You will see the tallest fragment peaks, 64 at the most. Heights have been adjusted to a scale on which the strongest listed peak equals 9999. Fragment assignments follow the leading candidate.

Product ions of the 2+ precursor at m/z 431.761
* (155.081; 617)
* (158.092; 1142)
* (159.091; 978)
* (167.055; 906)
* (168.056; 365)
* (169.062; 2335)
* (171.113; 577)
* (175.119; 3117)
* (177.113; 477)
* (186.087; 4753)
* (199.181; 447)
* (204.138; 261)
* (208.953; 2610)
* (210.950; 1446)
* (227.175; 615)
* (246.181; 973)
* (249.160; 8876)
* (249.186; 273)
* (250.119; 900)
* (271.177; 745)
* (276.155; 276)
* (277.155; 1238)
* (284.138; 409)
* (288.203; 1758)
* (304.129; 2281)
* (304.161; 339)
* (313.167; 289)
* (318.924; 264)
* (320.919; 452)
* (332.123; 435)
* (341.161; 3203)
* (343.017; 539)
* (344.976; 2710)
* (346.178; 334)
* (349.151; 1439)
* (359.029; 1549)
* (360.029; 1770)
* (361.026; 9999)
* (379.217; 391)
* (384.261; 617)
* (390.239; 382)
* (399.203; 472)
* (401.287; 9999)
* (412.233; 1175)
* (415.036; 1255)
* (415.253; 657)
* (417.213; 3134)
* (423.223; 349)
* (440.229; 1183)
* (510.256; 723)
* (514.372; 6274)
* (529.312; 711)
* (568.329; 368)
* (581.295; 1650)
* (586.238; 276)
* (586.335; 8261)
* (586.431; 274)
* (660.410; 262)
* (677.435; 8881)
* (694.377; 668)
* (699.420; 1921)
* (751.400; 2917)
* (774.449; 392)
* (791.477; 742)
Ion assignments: 175.119 y1 +R, 288.203 y2 +L, 401.287 y3 +L, 514.372 y4 +I, 677.435 y5 +Y, 791.477 y6 +N, 186.087 b2 +AN, 349.151 b3 +Y, 271.177 y2-NH3, 384.261 y3-NH3, 660.410 y5-NH3, 774.449 y6-NH3, 169.062 b2-NH3, 332.123 b3-NH3, 158.092 a2, 390.239 int YIL
Potential peptides:
1. ANYILLR, probability 95%
Modifications: none | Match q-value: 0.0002 | From protein: Probable 2,3-bisphosphoglycerate-independent phosphoglycerate mutase (apgM, O66820) | Protein's organism: Aquifex aeolicus | Precursor neutral mass: 861.507 Da

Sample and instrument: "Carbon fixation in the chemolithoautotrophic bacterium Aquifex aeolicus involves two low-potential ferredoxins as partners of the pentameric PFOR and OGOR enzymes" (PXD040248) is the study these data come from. organism=Aquifex aeolicus. Conditions of this sample: strain: VF5; material: cells; medium: SME mineral medium with H2/CO2 and thiosulfate; time: late exponential phase; extract: soluble fraction. Proteins were digested with trypsin. Fragmentation: HCD; instrument: Q Exactive.